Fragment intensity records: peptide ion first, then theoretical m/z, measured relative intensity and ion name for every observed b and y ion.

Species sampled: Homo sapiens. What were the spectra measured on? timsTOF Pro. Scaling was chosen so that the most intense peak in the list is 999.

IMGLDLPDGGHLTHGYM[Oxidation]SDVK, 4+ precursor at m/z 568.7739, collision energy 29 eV
246.181/178 [y(2)] 302.153/418 [b(3)]
415.237/240 [b(4)] 476.713/586 [y(8)++]
530.264/523 [b(5)] 652.309/375 [y(11)++]
709.330/562 [y(13)++] 758.339/183 [y(6)]
766.844/283 [y(14)++] 815.360/581 [y(7)]
815.370/999 [y(15)++] 871.912/283 [y(16)++]
929.425/399 [y(17)++] 952.419/346 [y(8)]
1053.467/226 [y(9)] 1166.551/178 [y(10)]
1320.662/303 [b(13)]

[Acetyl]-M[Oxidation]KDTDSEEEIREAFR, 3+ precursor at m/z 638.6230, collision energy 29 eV
318.148/396 [b(2)] 393.224/421 [y(3)]
396.230/434 [y(6)++] 433.166/350 [b(7)++]
433.175/480 [b(3)] 522.267/223 [y(4)]
633.310/325 [y(10)++] 649.250/223 [b(5)]
690.823/266 [y(11)++] 741.347/181 [y(12)++]
798.860/999 [y(13)++] 920.495/274 [y(7)]

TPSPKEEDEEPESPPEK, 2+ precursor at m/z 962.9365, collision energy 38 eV
373.208/390 [y(3)] 470.261/490 [y(4)]
557.293/999 [y(5)] 769.373/471 [b(7)]
1013.442/540 [b(9)] 1142.485/446 [b(10)]
1156.500/214 [y(10)] 1455.612/258 [b(13)]

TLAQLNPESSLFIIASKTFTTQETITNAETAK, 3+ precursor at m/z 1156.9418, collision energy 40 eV
414.235/631 [b(4)] 527.319/623 [b(5)]
603.304/767 [y(11)++] 641.362/783 [b(6)]
734.368/567 [y(7)] 867.457/416 [b(8)]
1028.034/999 [y(19)++] 1031.565/671 [b(19)++]
1414.732/431 [y(26)++]

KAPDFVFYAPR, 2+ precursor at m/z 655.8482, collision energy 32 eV
200.139/756 [b(2)] 272.172/751 [y(2)]
343.209/801 [y(3)] 412.219/502 [b(4)]
506.272/440 [y(4)] 559.287/147 [b(5)]
653.341/999 [y(5)] 658.356/531 [b(6)]
752.409/937 [y(6)] 899.477/576 [y(7)]
1014.504/198 [y(8)] 1039.525/288 [b(9)]
1111.557/423 [y(9)] 1182.594/344 [y(10)]